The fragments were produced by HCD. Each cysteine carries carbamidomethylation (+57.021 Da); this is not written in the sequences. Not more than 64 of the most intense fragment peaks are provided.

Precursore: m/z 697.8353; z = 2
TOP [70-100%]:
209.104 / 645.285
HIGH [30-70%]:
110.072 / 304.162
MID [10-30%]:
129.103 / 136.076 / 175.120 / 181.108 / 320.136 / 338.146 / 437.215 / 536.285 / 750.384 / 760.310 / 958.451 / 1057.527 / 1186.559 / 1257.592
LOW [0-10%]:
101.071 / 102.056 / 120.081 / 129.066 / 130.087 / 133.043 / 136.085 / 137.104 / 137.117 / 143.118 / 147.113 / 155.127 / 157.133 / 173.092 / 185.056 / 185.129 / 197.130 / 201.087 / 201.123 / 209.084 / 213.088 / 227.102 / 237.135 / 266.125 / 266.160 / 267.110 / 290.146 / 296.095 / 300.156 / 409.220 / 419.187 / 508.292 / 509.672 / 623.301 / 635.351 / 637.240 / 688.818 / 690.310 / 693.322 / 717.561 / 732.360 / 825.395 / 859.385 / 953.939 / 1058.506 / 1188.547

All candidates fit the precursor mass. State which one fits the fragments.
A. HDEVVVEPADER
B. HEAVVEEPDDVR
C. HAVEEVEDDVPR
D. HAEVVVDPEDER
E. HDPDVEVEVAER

D, peptide HAEVVVDPEDER. Count the b and y ions that match: 4 for A, 9 for B, 6 for C, 16 for D and 3 for E.

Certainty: 0.99
Ions assigned: y1 175.120, y2 304.162, y3 419.187, y5 645.285, y6 760.310, y7 859.385, y8 958.451, y9 1057.527, y10 1186.559, y11 1257.592, b2 209.104, b3 338.146, b4 437.215, b5 536.285, b6 635.351, b7 750.384, b3-18 320.136, b7-18 732.360, a2 181.108, a4 409.220, a5 508.292, parent-18^2 688.818, int(AE-28) 173.092, int(AE) 201.087, int(DP) 213.088, int(PE) 227.102, int(AEV) 300.156, immonium E 102.056, immonium H 110.072